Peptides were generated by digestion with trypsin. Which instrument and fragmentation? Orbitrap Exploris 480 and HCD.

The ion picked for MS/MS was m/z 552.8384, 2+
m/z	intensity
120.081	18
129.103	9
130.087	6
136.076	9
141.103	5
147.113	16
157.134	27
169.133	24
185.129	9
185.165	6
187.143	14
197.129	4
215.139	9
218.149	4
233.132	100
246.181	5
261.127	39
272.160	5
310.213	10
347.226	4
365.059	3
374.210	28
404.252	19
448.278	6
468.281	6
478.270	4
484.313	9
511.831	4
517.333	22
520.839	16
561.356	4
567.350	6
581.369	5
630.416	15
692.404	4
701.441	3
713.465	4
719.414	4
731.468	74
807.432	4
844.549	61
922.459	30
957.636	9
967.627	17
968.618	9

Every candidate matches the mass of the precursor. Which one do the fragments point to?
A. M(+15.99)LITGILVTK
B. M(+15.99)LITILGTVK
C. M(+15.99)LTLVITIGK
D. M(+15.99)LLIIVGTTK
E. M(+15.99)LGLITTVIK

Candidate B. How many b and y ions match? 8 for A, 11 for B, 5 for C, 6 for D and 5 for E.

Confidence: 99%
Identified fragments: 147.113 y1 | 246.181 y2 | 347.226 y3 | 404.252 y4 | 517.333 y5 | 630.416 y6 | 731.468 y7 | 844.549 y8 | 957.636 y9 | 261.127 b2 | 374.210 b3 | 129.103 y1-H2O | 130.087 y1-NH3 | 713.465 y7-H2O | 197.129 b2-CH4SO | 310.213 b3-CH4SO | 233.132 a2 | 520.839 p-CH4SO 2+ | 187.143 int. IT-CO | 215.139 int. IT | 272.160 int. LGT